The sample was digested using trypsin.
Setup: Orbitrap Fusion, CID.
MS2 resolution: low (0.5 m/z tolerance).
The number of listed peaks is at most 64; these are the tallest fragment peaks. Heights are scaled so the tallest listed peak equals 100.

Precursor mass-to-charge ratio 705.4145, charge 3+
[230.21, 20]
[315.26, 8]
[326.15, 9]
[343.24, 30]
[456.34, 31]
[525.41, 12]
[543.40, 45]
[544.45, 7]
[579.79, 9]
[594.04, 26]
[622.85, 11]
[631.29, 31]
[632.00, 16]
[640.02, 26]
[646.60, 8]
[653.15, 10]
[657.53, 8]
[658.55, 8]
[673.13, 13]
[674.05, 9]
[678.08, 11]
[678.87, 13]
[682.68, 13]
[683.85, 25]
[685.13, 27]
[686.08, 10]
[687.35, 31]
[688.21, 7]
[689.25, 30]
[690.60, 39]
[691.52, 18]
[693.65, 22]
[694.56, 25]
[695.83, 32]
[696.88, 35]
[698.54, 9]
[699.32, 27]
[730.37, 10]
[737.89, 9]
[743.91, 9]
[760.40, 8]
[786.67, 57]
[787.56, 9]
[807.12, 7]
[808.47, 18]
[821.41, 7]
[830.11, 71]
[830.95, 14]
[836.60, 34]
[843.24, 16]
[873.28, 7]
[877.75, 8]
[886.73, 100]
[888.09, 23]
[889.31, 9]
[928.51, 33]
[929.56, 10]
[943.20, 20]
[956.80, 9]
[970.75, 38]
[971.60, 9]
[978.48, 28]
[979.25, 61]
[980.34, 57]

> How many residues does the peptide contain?
Its length is 18 residues.

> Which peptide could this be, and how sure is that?
(+229.16)-LISPPVPPRPTQTASPAR
ID confidence: confident, 99%
Other contenders: n/a

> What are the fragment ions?
mz,ion
730.37,y7
928.51,y9
640.02,y12++
737.89,y14++
786.67,y15++
830.11,y16++
456.34,b2
543.40,b3
836.60,b6
594.04,b9++
843.24,b14++
970.75,b17++
525.41,b3-H2O
315.26,a1
343.24,y3 or b1
877.75,b15-H2O++ or y17-H2O++
886.73,b15++ or y17++
544.45,b3 M+1
929.56,y9 M+1

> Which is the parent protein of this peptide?
Dedicator of cytokinesis protein 4 (DOCK4, Q8N1I0), residues 1785 to 1802.

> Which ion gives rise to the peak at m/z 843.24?
At m/z 843.24 the ion is b14++, which denotes the first 14 residues (LISPPVPPRPTQTA), charge 2+.

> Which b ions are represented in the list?
b2, b3, b6, b9, b14 and b17.

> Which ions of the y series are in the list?
y7, y9, y12, y14, y15 and y16.